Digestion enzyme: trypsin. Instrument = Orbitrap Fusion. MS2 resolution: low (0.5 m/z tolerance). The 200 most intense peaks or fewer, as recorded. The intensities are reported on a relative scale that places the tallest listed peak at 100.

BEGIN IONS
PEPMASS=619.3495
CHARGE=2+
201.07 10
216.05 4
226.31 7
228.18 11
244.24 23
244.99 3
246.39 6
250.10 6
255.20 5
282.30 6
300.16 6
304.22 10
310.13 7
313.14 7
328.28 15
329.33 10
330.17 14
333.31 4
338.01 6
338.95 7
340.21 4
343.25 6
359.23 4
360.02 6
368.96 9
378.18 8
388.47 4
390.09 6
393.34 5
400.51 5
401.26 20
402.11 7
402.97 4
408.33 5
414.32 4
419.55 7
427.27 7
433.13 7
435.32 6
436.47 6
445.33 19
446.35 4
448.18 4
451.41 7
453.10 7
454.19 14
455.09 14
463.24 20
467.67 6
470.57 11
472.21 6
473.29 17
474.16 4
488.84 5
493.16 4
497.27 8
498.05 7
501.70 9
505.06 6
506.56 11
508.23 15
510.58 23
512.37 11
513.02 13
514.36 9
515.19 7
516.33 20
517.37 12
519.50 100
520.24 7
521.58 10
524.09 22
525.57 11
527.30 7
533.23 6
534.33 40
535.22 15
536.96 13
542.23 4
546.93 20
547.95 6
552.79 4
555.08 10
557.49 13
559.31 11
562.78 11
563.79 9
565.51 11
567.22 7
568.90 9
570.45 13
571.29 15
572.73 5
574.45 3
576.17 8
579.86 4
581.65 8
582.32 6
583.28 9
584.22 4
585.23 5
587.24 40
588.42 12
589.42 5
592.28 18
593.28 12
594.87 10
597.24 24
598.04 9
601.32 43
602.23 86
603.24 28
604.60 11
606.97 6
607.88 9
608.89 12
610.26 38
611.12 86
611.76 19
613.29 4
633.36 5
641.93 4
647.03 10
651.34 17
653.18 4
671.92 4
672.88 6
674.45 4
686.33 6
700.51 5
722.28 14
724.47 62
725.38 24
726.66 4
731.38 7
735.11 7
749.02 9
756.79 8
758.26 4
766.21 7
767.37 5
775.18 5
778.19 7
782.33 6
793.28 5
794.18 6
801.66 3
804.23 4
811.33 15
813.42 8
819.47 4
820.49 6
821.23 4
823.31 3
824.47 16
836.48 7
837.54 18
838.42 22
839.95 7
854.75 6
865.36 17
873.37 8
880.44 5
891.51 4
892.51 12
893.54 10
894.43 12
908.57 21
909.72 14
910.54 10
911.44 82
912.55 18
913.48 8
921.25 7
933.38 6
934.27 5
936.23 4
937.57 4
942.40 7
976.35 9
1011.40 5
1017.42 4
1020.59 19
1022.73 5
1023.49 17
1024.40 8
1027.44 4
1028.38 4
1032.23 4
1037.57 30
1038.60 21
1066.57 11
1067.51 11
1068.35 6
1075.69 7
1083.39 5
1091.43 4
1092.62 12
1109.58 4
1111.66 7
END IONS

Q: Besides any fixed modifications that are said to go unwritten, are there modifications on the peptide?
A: None.

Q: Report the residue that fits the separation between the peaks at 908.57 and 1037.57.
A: Peak-to-peak difference 129.00; matches glutamate (E), residue mass 129.04.

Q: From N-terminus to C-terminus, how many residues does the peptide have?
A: It has 12 residues.

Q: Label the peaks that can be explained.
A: 445.33: y4 | 516.33: y5 +A | 587.24: y6 +A | 724.47: y7 +H | 837.54: y8 +I | 908.57: y9 +A | 1037.57: y10 +E | 519.50: y10++ | 568.90: y11++ +V | 201.07: b2 +TV | 330.17: b3 +E | 401.26: b4 +A | 514.36: b5 +I | 651.34: b6 +H | 892.51: b9 +AAV | 1020.59: b10 +Q | 427.27: y4-H2O | 820.49: y8-NH3 | 891.51: y9-NH3 | 633.36: b6-H2O | 610.26: p-H2O++ | 402.11: b4 M+1 | 446.35: y4 M+1 | 588.42: y6 M+1 | 725.38: y7 M+1 | 909.72: y9 M+1 | 1038.60: y10 M+1

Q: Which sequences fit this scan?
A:
1) TVEAIHAAVQAK | 0.99

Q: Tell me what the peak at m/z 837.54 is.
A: m/z 837.54 is labelled y8, which refers to the last 8 residues (IHAAVQAK), charge 1+.